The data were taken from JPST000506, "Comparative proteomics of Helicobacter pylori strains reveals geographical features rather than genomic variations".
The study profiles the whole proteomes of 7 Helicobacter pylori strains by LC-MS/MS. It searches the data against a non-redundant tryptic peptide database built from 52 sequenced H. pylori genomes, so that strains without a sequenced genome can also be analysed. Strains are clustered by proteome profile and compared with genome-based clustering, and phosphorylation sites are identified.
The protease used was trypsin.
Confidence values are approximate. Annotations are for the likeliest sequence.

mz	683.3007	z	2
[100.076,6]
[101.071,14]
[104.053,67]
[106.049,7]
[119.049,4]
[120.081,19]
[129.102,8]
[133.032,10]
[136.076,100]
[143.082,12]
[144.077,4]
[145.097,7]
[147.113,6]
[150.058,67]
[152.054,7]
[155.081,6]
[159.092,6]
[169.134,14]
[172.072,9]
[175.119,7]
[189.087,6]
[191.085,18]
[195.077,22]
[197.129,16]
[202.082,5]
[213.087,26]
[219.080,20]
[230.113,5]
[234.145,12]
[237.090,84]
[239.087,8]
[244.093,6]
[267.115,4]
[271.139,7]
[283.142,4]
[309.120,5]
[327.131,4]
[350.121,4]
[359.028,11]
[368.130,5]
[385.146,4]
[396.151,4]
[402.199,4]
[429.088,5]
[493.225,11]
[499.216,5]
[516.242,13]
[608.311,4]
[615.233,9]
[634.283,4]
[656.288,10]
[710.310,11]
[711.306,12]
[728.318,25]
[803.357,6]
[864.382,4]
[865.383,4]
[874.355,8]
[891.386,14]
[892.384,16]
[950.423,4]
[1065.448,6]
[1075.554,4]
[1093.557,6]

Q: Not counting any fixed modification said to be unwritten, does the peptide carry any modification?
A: No modification to report.

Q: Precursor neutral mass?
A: 1364.587 Da; that is (m/z − 1.00728) times 2.

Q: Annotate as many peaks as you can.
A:
- 147.113: y1
- 234.145: y2
- 493.225: y5
- 656.288: y6
- 803.357: y7
- 950.423: y8
- 1065.448: y9
- 710.310: b6
- 129.102: y1-H2O
- 155.081: b2-H2O
- 283.142: b3-H2O
- 145.097: a2
- 101.071: imm. Q
- 120.081: imm. F
- 136.076: imm. Y

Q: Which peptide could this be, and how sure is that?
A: ATQDFFYGSDSK
P(correct): 99%

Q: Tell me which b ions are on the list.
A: b6.

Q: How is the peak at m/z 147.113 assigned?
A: The ion at m/z 147.113 is y1, corresponding to the last residue (K), charge 1+.

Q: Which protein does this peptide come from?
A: Flagellar hook-associated protein 2 (fliD, P96786, Helicobacter pylori), residues 578 to 589.